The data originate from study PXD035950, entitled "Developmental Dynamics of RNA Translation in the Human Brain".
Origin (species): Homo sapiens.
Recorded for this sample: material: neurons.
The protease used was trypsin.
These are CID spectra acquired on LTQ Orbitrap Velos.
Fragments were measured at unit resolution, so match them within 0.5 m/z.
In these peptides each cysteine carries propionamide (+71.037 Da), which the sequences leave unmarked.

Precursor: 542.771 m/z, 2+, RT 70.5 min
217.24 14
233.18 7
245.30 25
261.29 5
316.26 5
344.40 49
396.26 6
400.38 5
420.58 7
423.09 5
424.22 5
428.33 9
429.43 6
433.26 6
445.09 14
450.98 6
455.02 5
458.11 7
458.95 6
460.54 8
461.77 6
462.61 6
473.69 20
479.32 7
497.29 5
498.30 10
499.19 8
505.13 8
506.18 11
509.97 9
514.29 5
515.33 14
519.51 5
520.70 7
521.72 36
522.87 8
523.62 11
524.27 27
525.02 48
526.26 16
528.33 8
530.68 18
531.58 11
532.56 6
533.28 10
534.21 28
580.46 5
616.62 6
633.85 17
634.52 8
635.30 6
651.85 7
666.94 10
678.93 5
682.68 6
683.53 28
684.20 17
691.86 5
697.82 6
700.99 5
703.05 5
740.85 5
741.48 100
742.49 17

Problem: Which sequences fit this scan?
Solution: {"MLVPGGEGPEV": 0.95}

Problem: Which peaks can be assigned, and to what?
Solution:
217.24: a2
245.30: b2
316.26: a3
344.40: y3 or b3
498.30: b5
534.21: precursor-H2O++
741.48: y8
742.49: y8 13C

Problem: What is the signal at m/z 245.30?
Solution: m/z 245.30 is b2: the first 2 residues (ML), charge 1+.

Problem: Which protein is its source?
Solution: U6 snRNA-associated Sm-like protein LSm5 (LSM5, Q9Y4Y9), residues 81 to 91.